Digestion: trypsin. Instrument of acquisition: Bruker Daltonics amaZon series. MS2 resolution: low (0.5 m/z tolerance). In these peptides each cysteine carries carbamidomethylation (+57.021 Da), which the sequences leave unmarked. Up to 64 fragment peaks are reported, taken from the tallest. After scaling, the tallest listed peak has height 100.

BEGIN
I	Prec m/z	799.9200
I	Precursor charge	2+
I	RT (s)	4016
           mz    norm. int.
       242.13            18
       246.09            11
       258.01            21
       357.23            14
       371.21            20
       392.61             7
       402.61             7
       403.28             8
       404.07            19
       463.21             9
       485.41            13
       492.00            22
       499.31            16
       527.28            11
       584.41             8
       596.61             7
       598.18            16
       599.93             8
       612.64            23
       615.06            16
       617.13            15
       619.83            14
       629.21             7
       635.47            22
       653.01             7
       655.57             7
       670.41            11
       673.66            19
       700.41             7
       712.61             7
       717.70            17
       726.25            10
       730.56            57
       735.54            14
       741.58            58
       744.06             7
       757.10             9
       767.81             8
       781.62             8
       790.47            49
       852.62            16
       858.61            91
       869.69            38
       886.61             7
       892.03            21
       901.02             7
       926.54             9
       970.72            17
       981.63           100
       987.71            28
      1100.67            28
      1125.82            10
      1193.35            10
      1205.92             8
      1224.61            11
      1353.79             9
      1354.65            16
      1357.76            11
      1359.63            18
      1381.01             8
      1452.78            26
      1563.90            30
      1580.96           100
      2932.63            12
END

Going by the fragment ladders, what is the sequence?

Precursor: m/z 799.9200; charge: 2+; neutral mass: 1597.825 Da.

y ions in order from the C-terminus, measured from water plus a proton (19.018):
y2 246.09: +227.07 = tentatively A + R, or K/Q + V, or L/I + N, order unknown
y 673.66: +427.57 = a gap (residues unknown)
y 730.56: +56.90 = G
y 858.61: +128.05 = tentatively K/Q, or A + G, order unknown
y 987.71: +129.10 = E
y 1100.67: +112.96 = L/I
y 1357.76: +257.09 = tentatively A + W, or C(+57.02) + P, or E + K/Q, or R + T, order unknown
The whole peptide (MH+) lies 241.07 above the last y ion, matching tentatively K/Q + L/I, order unknown

b ladder as read from the N-terminus, with a proton (1.007) as the base:
b2 242.13: +241.12 = tentatively K/Q + L/I, order unknown
b3 371.21: +129.08 = E
b4 499.31: +128.10 = K/Q
b5 612.64: +113.33 = L/I
b6 741.58: +128.94 = E
b 869.69: +128.11 = tentatively K/Q, or A + G, order unknown
b 926.54: +56.85 = G
b 1125.82: +199.28 = tentatively A + K/Q, order unknown
b 1224.61: +98.79 = V
b 1353.79: +129.18 = E
b 1452.78: +98.99 = V
Mass difference, last b ion to MH+ minus H2O: 128.04 = K/Q

Result: (241.12 Da)E(K/Q)LE(128.11 Da)G(199.28 Da)VEV(K/Q), incomplete where a mass is shown. Each L may be isoleucine.

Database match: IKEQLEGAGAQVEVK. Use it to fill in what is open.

241.12: IK, 241.179 by calculation
128.11: GA, 128.059 by calculation
199.28: AQ, 199.096 by calculation
Calculated mass 1597.868 Da; observed 1597.825 Da.

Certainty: firm
Interpreted peaks:
858.61  y9
741.58  b6
730.56  y7
790.47  p-H2O 2+
869.69  b8
987.71  y10
1100.67  y11
1452.78  b14
612.64  b5
371.21  b3
673.66  y6
242.13  b2
970.72  y10-NH3
499.31  b4
852.62  b8-NH3
615.06  y12 2+
485.41  y10-H2O 2+
1357.76  y13
670.41  y13-H2O 2+
246.09  y2
1224.61  b12
1125.82  b11
926.54  b9
1353.79  b13
781.62  b7-NH3
392.61  y8-H2O 2+
655.57  y6-H2O
712.61  y7-H2O